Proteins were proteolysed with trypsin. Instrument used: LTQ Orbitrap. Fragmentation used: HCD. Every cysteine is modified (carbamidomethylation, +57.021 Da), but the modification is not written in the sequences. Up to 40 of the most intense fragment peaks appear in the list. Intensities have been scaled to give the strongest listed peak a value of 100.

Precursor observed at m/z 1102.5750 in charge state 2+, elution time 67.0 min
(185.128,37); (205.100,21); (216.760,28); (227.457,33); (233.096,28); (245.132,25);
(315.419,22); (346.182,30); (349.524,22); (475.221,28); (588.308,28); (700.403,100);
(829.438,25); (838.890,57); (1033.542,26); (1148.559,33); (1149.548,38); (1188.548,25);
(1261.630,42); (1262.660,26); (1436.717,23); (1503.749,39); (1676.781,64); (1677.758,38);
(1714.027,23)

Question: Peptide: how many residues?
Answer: It contains 19 residues.

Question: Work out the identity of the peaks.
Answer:
m/z 205.100: a(2)
m/z 233.096: b(2)
m/z 245.132: int(ML)
m/z 346.182: b(3)
m/z 475.221: b(4)
m/z 588.308: b(5)
m/z 700.403: y(6)
m/z 829.438: y(7)
m/z 1033.542: y(9)
m/z 1148.559: y(10)
m/z 1261.630: y(11)
m/z 1503.749: y(13)

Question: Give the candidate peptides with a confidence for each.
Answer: TMLELLNQLDGFEPTQNIK - 0.99

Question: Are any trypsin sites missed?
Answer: Zero.